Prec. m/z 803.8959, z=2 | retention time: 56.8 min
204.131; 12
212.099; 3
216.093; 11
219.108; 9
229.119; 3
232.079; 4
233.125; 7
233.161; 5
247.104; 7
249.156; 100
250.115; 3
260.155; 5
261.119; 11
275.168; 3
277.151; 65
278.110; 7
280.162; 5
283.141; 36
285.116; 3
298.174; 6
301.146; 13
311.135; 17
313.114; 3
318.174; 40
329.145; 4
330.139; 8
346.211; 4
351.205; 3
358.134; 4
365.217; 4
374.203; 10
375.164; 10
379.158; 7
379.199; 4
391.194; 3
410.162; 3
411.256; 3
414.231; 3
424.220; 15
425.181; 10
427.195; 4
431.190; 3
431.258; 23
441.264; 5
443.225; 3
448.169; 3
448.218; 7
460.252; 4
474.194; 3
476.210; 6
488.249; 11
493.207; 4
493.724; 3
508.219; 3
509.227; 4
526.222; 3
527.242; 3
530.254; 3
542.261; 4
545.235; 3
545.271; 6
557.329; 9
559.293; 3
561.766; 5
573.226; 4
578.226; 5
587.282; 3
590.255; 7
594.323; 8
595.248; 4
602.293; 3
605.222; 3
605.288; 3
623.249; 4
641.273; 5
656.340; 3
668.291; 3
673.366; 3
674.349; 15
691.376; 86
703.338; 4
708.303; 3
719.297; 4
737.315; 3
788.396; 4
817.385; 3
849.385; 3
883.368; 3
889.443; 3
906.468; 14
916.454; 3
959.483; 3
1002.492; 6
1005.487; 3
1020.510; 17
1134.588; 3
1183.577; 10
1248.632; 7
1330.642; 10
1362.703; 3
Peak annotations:
204.131,y(2)
318.174,y(3)
431.258,y(4)
594.323,y(5)
691.376,y(6)
906.468,y(8)
1020.510,y(9)
1183.577,y(10)
1330.642,y(11)
277.151,b(2)
424.220,b(3)
587.282,b(4)
301.146,y(3)-NH3
414.231,y(4)-NH3
674.349,y(6)-NH3
788.396,y(7)-NH3
889.443,y(8)-NH3
1002.492,y(9)-H2O
249.156,a(2)
559.293,a(4)
278.110,YN internal
330.139,NTN internal
374.203,PYI internal
375.164,NPY internal
379.158,YNT internal
391.194,YIN internal
425.181,FYN internal
427.195,NTNP internal
448.218,YING internal
476.210,TNPY internal
488.249,NPYI internal
545.271,PYING internal
Proposed peptides: {"YIFYNTNPYINGK": "high"}
Formula: C77H107N17O21
Theoretical neutral mass: 1605.7827 Da
Backbone bonds with an ion: 9 of 12
Protein match: Tail fibre protein (gp40, A9J7D0)
Observed mass: 1605.777 Da
Order not shown by the fragments: Y1-I2, T6-N7, G12-K13

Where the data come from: Sample: Pseudomonas phage LUZ19. Cleaved with trypsin. Acquisition instrument: impact II.